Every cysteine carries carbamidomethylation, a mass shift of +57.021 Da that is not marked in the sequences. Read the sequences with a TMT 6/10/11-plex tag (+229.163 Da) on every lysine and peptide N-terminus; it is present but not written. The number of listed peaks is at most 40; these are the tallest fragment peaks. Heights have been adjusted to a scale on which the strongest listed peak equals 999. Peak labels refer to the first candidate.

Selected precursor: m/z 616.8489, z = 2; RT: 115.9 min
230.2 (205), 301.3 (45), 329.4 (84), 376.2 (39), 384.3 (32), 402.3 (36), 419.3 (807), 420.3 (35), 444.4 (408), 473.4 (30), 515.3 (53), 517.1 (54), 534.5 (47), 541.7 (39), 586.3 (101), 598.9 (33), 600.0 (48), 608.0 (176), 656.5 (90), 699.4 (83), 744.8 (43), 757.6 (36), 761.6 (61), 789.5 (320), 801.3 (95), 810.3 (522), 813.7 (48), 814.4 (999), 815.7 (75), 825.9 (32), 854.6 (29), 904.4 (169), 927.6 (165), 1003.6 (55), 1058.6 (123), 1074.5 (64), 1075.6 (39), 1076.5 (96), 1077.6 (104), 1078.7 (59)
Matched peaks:
y3 +LMR 419.3
y7 789.5
y8 +D 904.4
b1 +V 329.4
b2 +D 444.4
b3 +A 515.3
b4 +A 586.3
b5 +L 699.4
b6 +D 814.4
b7 +L 927.6
b8 +M 1058.6
y3-17 402.3
a1 301.3
prec-18^2 608.0
y3 13C 420.3
Peptide call: VDAALDLMR
Estimated confidence: very strong, 99%
Could also be: -
Chemical formula: C50[13C]4H94N13[15N]O16S
Calculated mass: 1231.6797 Da
Precursor mass error: +2.8 ppm
Cleavages seen: 8 of 8
Source protein: F-actin-capping protein subunit beta (PAPYR_4330, A0ABQ8UK54)
Measured neutral mass: 1231.683 Da
Order not fixed by the main ion series: none

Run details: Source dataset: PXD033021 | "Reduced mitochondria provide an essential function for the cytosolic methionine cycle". Organism: Paratrimastix pyriformis. The sample: material: cells; tmt channels: differential centrifugation subcellular fractions (LOPIT). Proteolysis was carried out with trypsin. Setup: Orbitrap Fusion, CID. Fragment tolerance: 0.5 m/z.